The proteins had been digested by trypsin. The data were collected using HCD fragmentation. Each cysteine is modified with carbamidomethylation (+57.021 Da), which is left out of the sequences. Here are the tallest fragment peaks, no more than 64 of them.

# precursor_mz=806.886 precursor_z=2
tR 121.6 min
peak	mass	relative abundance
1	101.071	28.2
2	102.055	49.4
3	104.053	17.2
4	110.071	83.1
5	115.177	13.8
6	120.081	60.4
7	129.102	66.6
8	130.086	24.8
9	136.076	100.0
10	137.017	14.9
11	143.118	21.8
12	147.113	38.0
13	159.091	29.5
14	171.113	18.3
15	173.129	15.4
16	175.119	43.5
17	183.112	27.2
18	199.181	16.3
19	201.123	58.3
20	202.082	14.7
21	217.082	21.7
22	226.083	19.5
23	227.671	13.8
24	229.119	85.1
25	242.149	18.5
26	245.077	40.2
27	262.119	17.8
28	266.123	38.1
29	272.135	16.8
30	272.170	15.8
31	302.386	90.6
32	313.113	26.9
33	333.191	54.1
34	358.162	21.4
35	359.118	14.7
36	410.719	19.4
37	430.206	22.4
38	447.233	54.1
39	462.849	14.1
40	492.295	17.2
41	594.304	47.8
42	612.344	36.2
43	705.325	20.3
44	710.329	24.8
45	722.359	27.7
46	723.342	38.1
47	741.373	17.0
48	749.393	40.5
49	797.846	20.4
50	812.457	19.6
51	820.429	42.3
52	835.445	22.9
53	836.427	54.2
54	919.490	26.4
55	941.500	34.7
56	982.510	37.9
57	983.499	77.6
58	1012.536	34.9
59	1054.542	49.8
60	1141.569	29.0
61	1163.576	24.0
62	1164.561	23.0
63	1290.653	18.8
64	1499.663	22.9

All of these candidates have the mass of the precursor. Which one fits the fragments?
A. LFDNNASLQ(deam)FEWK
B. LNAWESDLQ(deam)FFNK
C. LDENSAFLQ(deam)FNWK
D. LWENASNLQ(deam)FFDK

Answer: C
How many b and y ions match? 3 for A, 2 for B, 12 for C and 2 for D.

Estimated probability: 95%
Ions assigned:
- y1, 147.113
- y2, 333.191
- y3, 447.233
- y4, 594.304
- y5, 723.342
- y6, 836.427
- y7, 983.499
- y8, 1054.542
- y9, 1141.569
- y12, 1499.663
- b2, 229.119
- b3, 358.162
- y1-H2O, 129.102
- y1-NH3, 130.086
- y3-NH3, 430.206
- a2, 201.123
- int DEN, 359.118
- imm. E, 102.055
- imm. F, 120.081
- imm. W, 159.091